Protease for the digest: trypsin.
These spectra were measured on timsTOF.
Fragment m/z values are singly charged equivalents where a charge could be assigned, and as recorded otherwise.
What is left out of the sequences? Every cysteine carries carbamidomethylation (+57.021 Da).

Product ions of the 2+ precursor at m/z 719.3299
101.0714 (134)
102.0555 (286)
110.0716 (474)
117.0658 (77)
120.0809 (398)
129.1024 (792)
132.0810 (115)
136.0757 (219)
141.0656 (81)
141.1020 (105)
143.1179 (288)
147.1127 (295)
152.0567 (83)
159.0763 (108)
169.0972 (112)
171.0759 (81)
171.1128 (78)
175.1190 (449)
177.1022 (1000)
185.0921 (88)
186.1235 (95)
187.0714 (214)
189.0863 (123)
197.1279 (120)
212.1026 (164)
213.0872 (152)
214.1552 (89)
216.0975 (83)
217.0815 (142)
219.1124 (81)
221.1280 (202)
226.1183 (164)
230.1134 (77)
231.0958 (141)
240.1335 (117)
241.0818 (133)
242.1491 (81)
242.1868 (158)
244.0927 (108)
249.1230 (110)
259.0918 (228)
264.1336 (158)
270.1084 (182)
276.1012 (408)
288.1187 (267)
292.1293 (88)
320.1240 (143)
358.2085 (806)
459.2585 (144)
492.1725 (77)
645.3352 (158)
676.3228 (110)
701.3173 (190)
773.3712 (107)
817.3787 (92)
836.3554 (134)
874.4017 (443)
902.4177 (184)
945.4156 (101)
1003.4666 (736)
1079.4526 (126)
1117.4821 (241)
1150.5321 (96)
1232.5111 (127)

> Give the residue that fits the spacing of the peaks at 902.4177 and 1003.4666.
The difference is 101.0489, which corresponds to threonine (T), residue mass 101.0477.

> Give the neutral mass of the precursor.
1436.645 Da [(m/z − 1.00728) × 2].

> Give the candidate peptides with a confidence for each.
ADTFTEENATPNK
Confidence: very high, 99%
Competing matches: none close

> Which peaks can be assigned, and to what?
| m/z | ion |
|---|---|
| 102.0555 | Imm-E |
| 120.0809 | Imm-F |
| 129.1024 | y1-H2O |
| 147.1127 | y1 |
| 159.0763 | a2 |
| 187.0714 | b2 |
| 270.1084 | b3-H2O |
| 288.1187 | b3 |
| 358.2085 | y3 |
| 459.2585 | y4 |
| 773.3712 | y7 |
| 902.4177 | y8 |
| 1003.4666 | y9 |
| 1150.5321 | y10 |

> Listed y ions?
y1, y3, y4, y7, y8, y9 and y10.